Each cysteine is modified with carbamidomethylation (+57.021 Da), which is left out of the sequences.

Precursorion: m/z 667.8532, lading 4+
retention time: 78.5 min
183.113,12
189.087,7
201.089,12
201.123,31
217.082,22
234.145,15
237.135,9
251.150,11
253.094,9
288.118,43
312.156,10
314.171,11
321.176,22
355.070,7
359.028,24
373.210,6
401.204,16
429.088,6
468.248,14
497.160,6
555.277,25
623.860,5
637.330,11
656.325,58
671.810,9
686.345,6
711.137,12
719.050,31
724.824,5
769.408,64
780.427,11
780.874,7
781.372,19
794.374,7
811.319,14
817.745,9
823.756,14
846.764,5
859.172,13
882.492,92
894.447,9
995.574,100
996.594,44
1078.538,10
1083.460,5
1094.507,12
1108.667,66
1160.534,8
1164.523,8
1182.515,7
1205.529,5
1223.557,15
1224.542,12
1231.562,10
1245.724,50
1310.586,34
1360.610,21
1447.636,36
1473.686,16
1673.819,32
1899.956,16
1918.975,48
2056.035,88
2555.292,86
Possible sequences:
* LSEALVHDEDSVQHLLLLTSFSSK (near certain)
Modified residues: none | Formula: C118H190N30O40 | Monoisotopic mass: 2667.3756 Da | Mass error: +3.0 ppm | Share of listed intensity explained: 71% | Organism: Sordaria macrospora | Order taken from the database: D8-Q13, S23-K24
Fragment ions:
183.113,12 = b2-H2O+
189.087,7 = TS internal
201.089,12 = EA internal
201.123,31 = b2+
217.082,22 = SE internal
234.145,15 = y2+
237.135,9 = VH internal
251.150,11 = HL internal
253.094,9 = HD internal
288.118,43 = SEA internal
312.156,10 = b3-H2O+
314.171,11 = EAL internal
321.176,22 = y3+
355.070,7 = n/a
359.028,24 = n/a
373.210,6 = a4+
401.204,16 = b4+
429.088,6 = n/a
468.248,14 = y4+
497.160,6 = HDED internal
555.277,25 = y5+
623.860,5 = n/a
637.330,11 = n/a
656.325,58 = y6+
671.810,9 = n/a
686.345,6 = n/a
711.137,12 = n/a
719.050,31 = y19+++
724.824,5 = n/a
769.408,64 = y7+
780.427,11 = y21+++
780.874,7 = b14++
781.372,19 = n/a
794.374,7 = n/a
811.319,14 = n/a
817.745,9 = n/a
823.756,14 = n/a
846.764,5 = n/a
859.172,13 = n/a
882.492,92 = y8+
894.447,9 = n/a
995.574,100 = y9+
996.594,44 = n/a
1078.538,10 = n/a
1083.460,5 = n/a
1094.507,12 = n/a
1108.667,66 = y10+
1160.534,8 = n/a
1164.523,8 = n/a
1182.515,7 = n/a
1205.529,5 = n/a
1223.557,15 = n/a
1224.542,12 = n/a
1231.562,10 = n/a
1245.724,50 = y11+
1310.586,34 = n/a
1360.610,21 = n/a
1447.636,36 = n/a
1473.686,16 = n/a
1673.819,32 = b15+
1899.956,16 = b17+
1918.975,48 = y17+
2056.035,88 = y18+
2555.292,86 = y23+

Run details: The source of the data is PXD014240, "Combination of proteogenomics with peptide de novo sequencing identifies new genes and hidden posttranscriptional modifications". This one is from Sordaria macrospora. Sample details: strain: R19027 (wild type); genotype: wild type; genome: PRJNA391581; material: mycelium; time: 7 days; medium: BMM liquid medium; method: trypsin digestion, pH 8. The digest was prepared with trypsin.